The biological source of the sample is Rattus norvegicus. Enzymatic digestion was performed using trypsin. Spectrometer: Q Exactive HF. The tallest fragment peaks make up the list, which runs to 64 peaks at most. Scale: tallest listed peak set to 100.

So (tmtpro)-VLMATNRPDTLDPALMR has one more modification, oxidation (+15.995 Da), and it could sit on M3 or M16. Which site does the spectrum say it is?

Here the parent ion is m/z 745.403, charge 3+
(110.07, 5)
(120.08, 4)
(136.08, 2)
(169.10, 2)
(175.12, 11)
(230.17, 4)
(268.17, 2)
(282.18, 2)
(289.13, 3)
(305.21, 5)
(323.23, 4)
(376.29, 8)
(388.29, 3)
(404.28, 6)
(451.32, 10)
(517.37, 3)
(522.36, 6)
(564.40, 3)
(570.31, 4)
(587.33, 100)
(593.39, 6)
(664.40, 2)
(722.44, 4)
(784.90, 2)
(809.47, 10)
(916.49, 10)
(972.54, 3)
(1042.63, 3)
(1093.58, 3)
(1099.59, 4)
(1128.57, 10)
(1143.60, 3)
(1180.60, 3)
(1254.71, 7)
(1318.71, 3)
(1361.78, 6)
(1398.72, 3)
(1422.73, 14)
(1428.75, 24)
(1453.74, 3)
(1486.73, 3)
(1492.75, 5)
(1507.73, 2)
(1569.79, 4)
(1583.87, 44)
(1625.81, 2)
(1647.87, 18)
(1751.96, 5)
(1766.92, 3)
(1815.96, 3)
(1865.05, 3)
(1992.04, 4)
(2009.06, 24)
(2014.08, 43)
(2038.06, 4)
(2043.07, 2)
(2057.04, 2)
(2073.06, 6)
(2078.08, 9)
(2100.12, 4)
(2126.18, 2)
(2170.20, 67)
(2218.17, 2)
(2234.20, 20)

The ion evidence from y5 at 587.33, y10 at 1128.57 and b12 at 1647.87 matches a modified M3 and not a modification on M16. Site = M3; peptide = (tmtpro)-VLM(ox)ATNRPDTLDPALMR.

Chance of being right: 99%
Fragment ions: 175.12 y1 | 587.33 y5 | 916.49 y8 | 1128.57 y10 | 1398.72 y12 | 404.28 b1 | 517.37 b2 | 664.40 b3 | 1318.71 b9 | 1647.87 b12 | 1815.96 b14 | 289.13 y2-NH3 | 570.31 y5-NH3 | 1766.92 y16-CH4SO | 1042.63 b7-CH4SO | 1254.71 b9-CH4SO | 1583.87 b12-CH4SO | 1751.96 b14-CH4SO | 1865.05 b15-CH4SO | 2043.07 b16-NH3 | 376.29 a1 | 2234.20 parent | 282.18 int PAL | 305.21 cleaved tag